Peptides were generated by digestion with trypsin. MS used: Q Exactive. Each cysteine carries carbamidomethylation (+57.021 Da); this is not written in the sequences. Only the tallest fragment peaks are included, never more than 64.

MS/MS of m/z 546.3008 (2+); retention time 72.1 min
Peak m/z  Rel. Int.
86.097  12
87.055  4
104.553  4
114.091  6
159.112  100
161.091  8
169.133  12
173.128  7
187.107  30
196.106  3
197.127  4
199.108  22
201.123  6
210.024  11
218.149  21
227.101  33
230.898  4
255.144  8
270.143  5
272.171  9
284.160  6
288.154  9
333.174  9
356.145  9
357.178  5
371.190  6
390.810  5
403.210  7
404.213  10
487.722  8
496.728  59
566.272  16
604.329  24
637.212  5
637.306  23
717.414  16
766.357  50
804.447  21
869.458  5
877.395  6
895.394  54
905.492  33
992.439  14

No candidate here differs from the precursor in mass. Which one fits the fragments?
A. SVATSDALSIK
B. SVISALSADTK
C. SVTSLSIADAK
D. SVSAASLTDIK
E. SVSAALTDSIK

Answer: C
Matched b and y ions: 2 for A, 2 for B, 9 for C, 2 for D and 2 for E.

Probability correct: 99%
Peak identities: imm. L/I at 86.097; a2 at 159.112; b2 at 187.107; y2-NH3 at 201.123; y2 at 218.149; b3-H2O at 270.143; b3 at 288.154; y3 at 333.174; b4-H2O at 357.178; internal-IADA at 371.190; y4 at 404.213; y6 at 604.329; y7 at 717.414; y8 at 804.447; y9 at 905.492
Looks chimeric with: VPEEAYMPR, charge 2, m/z 546.26; its peaks: b2 at 197.127; y2 at 272.171; y3 at 403.210; y4 at 566.272; y6 at 766.357; y7 at 895.394